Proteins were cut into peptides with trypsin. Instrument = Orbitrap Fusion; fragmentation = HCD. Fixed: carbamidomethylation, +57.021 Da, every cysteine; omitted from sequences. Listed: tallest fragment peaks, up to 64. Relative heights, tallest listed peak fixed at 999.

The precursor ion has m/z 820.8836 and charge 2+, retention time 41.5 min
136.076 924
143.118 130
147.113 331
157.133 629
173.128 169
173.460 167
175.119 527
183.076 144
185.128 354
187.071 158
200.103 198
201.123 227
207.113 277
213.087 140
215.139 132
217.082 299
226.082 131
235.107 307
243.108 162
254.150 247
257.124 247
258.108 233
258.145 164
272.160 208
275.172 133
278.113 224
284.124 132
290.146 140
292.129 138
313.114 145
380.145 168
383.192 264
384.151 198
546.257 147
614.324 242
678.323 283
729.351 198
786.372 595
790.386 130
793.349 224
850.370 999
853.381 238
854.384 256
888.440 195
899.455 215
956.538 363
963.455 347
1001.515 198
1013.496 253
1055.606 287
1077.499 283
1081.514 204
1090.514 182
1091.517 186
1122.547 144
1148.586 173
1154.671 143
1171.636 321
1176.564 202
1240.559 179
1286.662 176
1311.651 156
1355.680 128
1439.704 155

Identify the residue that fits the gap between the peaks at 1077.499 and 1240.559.
The difference is 163.060, which corresponds to tyrosine (Y), residue mass 163.063.

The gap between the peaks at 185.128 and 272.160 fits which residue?
Observed difference: 87.032. Matching residue: serine (S). Residue mass: 87.032.

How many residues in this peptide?
Residues: 15.

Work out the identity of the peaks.
Y immonium: 136.076
a2: 157.133
y1: 175.119
b2: 185.128
b3-H2O: 254.150
b3: 272.160
y2: 290.146
int SEY: 380.145
b4-H2O: 383.192
b5-H2O: 546.257
y6-CH4SO: 614.324
y7-CH4SO: 729.351
y8-CH4SO: 786.372
y7: 793.349
y8: 850.370
y9-CH4SO: 899.455
y10-CH4SO: 1013.496
y10: 1077.499
y11-CH4SO: 1176.564
y11: 1240.559

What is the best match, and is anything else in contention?
ALSEYNLGN(deam)GM(ox)ALDR
Certainty: 0.99